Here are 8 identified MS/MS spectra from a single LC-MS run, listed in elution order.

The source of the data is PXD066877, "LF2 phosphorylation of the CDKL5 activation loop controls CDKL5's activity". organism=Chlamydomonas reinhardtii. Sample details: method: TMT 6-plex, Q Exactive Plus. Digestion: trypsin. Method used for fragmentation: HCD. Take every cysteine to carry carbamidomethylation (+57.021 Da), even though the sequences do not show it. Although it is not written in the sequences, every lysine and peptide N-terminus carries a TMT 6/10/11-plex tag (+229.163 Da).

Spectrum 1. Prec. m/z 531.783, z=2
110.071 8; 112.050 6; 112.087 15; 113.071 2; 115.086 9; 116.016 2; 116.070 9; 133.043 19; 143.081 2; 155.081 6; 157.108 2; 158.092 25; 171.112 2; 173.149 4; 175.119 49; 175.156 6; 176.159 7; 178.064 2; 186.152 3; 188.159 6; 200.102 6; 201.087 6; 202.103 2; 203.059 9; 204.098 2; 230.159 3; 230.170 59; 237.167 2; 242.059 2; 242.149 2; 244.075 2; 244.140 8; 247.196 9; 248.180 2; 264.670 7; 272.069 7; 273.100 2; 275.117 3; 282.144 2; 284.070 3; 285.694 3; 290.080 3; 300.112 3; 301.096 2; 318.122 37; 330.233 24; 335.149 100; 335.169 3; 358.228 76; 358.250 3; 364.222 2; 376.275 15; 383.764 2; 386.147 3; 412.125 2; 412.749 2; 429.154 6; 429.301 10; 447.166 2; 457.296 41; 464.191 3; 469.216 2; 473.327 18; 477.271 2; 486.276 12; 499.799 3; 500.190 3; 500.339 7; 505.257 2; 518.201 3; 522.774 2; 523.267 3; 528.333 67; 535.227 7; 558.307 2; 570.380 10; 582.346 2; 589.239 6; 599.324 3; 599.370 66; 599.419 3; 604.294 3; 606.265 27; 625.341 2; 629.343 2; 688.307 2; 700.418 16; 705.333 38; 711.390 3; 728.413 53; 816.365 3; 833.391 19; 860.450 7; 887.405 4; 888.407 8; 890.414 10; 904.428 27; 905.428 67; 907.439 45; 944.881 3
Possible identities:
#1 QVAAECR (0.99)
Peak identities:
112.087 Imm-R-NH3
115.086 int. AA-CO
133.043 Imm-C(cam)
143.081 int. AA
157.108 y1-H2O
158.092 y1-NH3
171.112 int. VA
175.119 y1
201.087 int. AE
230.170 cleaved tag
242.149 int. VAA
272.069 int. EC-H2O
290.080 int. EC
318.122 y2-NH3
330.233 a1
335.149 y2
358.228 b1
429.301 a2
447.166 y3-NH3
457.296 b2
464.191 y3
500.339 a3
518.201 y4-NH3
522.774 precursor-H2O²⁺
523.267 precursor-NH3²⁺
528.333 b3
535.227 y4
582.346 b4-NH3
589.239 y5-NH3
599.370 b4
606.265 y5
688.307 y6-NH3
700.418 a5
705.333 y6
711.390 b5-NH3
728.413 b5

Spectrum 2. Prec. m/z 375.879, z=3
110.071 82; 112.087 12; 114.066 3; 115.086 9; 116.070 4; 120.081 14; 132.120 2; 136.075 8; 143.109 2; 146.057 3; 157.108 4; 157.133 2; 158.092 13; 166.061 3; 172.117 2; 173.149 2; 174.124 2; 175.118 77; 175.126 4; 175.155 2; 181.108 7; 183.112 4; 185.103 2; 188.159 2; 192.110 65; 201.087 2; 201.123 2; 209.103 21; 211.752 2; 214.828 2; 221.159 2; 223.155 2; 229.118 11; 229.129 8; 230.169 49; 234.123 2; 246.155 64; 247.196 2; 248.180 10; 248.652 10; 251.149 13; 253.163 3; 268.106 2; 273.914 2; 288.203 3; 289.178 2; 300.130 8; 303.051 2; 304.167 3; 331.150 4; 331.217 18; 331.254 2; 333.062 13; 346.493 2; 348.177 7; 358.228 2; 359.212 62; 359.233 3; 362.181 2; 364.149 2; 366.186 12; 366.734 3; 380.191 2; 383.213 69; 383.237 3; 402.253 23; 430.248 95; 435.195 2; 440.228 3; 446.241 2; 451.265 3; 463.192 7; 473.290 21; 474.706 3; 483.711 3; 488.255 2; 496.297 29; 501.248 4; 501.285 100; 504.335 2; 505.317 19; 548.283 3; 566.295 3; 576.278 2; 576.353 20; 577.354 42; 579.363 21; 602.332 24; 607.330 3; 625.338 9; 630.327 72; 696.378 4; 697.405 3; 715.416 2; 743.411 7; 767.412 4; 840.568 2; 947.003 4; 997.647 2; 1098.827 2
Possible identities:
#1 EAAELHAR (0.99)
Peak identities:
110.071 Imm-H
112.087 Imm-R-NH3
157.108 y1-H2O
158.092 y1-NH3
175.118 y1
181.108 int. HA-CO
192.110 y3²⁺
201.087 int. AE
209.103 int. HA
223.155 int. LH-CO
229.129 y2-NH3
230.169 cleaved tag
246.155 y2
248.652 y4²⁺
251.149 int. LH
304.167 y5-H2O²⁺
331.217 a1
359.212 b1
362.181 int. ELH-H2O
366.186 y3-NH3
380.191 int. ELH
383.213 y3
402.253 a2
430.248 b2
473.290 a3
496.297 y4
501.285 b3
602.332 a4
607.330 y5-H2O
625.338 y5
630.327 b4
696.378 y6
715.416 a5
743.411 b5
767.412 y7

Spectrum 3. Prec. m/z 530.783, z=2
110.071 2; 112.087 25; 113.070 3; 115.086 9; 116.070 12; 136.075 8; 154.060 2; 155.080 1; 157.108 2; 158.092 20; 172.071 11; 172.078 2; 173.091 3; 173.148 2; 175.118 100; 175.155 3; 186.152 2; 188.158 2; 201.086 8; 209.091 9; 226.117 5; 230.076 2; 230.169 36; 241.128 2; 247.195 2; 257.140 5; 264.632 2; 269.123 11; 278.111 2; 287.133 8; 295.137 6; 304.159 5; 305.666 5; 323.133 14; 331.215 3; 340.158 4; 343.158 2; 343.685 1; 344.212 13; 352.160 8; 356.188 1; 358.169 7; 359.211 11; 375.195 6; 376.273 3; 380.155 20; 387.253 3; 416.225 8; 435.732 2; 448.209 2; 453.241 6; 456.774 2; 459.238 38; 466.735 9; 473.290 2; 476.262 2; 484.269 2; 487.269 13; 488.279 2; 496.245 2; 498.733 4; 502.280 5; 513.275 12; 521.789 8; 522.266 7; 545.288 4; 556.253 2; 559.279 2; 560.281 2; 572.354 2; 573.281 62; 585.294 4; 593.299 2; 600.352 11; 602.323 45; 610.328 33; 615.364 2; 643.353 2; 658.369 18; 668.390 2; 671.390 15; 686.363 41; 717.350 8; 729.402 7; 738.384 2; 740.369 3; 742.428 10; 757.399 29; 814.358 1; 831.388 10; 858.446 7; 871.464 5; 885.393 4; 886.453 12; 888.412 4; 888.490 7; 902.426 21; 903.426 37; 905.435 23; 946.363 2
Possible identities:
#1 NDNLAER (0.99)
Peak identities:
112.087 Imm-R-NH3
157.108 y1-H2O
158.092 y1-NH3
173.091 int. AE-CO
175.118 y1
201.086 int. AE
230.076 int. DN
230.169 cleaved tag
287.133 y2-NH3
304.159 y2
343.158 int. DNL
344.212 b1
358.169 y3-NH3
375.195 y3
459.238 b2
488.279 y4
522.266 precursor-NH3²⁺
545.288 a3
556.253 b3-NH3
573.281 b3
585.294 y5-NH3
602.323 y5
658.369 a4
686.363 b4
717.350 y6
729.402 a5
740.369 b5-NH3
757.399 b5

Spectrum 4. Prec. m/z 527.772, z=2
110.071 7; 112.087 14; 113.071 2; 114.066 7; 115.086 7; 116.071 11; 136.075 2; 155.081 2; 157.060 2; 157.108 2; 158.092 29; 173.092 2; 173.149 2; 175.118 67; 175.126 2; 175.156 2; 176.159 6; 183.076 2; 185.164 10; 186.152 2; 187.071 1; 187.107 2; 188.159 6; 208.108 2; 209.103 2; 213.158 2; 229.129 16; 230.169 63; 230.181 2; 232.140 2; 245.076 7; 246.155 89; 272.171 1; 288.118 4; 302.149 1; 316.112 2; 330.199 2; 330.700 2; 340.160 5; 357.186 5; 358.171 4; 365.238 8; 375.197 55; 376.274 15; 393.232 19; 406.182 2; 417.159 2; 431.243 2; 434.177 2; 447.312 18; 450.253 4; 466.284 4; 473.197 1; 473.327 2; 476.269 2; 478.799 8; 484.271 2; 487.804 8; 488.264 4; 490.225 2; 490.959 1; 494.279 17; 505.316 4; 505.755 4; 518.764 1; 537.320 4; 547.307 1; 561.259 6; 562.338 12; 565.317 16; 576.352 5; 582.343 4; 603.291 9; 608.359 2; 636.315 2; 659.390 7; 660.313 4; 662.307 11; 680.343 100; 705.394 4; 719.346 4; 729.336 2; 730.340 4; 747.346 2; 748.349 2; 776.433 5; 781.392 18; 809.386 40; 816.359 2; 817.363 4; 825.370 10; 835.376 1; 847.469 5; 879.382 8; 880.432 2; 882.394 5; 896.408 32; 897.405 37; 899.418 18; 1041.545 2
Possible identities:
#1 YTADEAR (0.99)
Peak identities:
112.087 Imm-R-NH3
136.075 Imm-Y
155.081 int. TA-H2O
157.108 y1-H2O
158.092 y1-NH3
173.092 int. TA
175.118 y1
187.071 int. AD
229.129 y2-NH3
230.169 cleaved tag
245.076 int. DE
246.155 y2
288.118 int. TAD
316.112 int. ADE
357.186 y3-H2O
358.171 y3-NH3
365.238 a1
375.197 y3
393.232 b1
417.159 int. TADE
466.284 a2
473.197 y4-NH3
476.269 b2-H2O
490.225 y4
494.279 b2
518.764 precursor-H2O²⁺
537.320 a3
547.307 b3-H2O
561.259 y5
565.317 b3
662.307 y6
680.343 b4
781.392 a5
809.386 b5

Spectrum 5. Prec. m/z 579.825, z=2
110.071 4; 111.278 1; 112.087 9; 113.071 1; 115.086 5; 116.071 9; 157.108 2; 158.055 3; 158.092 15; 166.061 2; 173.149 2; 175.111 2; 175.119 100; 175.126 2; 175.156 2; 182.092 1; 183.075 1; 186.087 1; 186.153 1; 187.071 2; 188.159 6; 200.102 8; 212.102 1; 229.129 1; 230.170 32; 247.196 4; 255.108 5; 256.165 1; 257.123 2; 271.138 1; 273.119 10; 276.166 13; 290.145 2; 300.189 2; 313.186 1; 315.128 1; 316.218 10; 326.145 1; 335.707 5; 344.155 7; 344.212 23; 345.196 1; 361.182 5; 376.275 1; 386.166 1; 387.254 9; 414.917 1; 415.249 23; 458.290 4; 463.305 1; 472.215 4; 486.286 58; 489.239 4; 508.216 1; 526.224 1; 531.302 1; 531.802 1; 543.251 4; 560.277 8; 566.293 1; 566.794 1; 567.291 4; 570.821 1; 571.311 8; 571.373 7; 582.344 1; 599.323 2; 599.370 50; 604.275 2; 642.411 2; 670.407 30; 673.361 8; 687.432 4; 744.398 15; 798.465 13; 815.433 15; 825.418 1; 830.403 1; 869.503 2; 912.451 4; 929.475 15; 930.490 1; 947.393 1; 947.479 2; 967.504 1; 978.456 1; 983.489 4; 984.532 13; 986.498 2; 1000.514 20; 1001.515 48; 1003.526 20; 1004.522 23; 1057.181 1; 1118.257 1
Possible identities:
#1 NAAIAQADR (0.99)
Peak identities:
112.087 Imm-R-NH3
157.108 y1-H2O
158.092 y1-NH3
175.119 y1
187.071 int. AD
200.102 int. AQ
230.170 cleaved tag
256.165 int. AAI
271.138 int. AQA
273.119 y2-NH3
290.145 y2
313.186 int. IAQ
315.128 int. QAD
316.218 a1
344.155 y3-NH3
344.212 b1
361.182 y3
386.166 int. AQAD
387.254 a2
415.249 b2
458.290 a3
472.215 y4-NH3
486.286 b3
489.239 y4
543.251 y5-NH3
560.277 y5
570.821 precursor-H2O²⁺
571.311 precursor-NH3²⁺
571.373 a4
582.344 b4-NH3
599.370 b4
642.411 a5
670.407 b5
673.361 y6
744.398 y7
798.465 b6
815.433 y8
869.503 b7
967.504 b8-NH3
984.532 b8

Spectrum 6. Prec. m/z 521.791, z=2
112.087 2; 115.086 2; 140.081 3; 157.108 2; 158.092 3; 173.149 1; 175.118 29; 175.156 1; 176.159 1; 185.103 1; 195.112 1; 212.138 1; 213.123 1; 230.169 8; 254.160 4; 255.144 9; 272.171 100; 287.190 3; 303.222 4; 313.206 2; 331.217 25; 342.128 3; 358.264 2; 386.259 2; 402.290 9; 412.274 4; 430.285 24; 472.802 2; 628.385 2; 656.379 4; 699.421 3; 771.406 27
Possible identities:
#1 TVPEDPR (0.99)
Peak identities:
112.087 Imm-R-NH3
157.108 y1-H2O
158.092 y1-NH3
175.118 y1
230.169 cleaved tag
254.160 y2-H2O
255.144 y2-NH3
272.171 y2
303.222 a1
331.217 b1
342.128 int. PED
402.290 a2
412.274 b2-H2O
430.285 b2
628.385 a4
656.379 b4
771.406 b5

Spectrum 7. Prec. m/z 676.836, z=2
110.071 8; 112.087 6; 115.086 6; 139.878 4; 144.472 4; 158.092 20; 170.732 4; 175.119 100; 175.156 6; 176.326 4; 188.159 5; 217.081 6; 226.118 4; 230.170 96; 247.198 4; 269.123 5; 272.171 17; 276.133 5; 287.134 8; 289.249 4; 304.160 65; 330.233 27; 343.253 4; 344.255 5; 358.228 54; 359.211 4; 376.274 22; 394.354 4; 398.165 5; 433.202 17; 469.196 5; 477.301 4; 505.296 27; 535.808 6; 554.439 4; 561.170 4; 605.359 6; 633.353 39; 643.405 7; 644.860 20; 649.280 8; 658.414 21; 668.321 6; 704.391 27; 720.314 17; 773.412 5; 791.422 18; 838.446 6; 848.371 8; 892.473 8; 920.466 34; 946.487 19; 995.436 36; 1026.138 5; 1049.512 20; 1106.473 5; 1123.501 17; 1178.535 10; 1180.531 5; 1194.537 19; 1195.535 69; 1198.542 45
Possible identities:
#1 QFQASEEER (0.99)
Peak identities:
112.087 Imm-R-NH3
158.092 y1-NH3
175.119 y1
217.081 int. SE
230.170 cleaved tag
276.133 int. FQ
287.134 y2-NH3
304.160 y2
330.233 a1
358.228 b1
433.202 y3
477.301 a2
505.296 b2
605.359 a3
633.353 b3
649.280 y5
668.321 precursor-NH3²⁺
704.391 b4
720.314 y6
773.412 b5-H2O
791.422 b5
848.371 y7
892.473 a6
920.466 b6
995.436 y8
1049.512 b7

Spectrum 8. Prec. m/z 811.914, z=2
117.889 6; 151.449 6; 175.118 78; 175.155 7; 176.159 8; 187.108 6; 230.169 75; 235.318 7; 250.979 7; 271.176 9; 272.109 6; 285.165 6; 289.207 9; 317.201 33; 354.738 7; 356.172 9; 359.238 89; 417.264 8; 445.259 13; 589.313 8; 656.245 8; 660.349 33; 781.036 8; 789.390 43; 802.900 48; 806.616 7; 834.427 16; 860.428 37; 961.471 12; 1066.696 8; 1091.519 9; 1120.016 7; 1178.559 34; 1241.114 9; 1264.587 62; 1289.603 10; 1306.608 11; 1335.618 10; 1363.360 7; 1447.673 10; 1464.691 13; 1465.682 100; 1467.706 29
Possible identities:
#1 SQSGAEATTSDAIR (0.99)
Peak identities:
175.118 y1
230.169 cleaved tag
271.176 y2-NH3
289.207 a1
317.201 b1
359.238 y3
417.264 a2
445.259 b2
589.313 b4
660.349 b5
789.390 b6
802.900 precursor-H2O²⁺
834.427 y8
860.428 b7
961.471 b8
1091.519 y11
1178.559 y12
1264.587 b11
1306.608 y13
1335.618 b12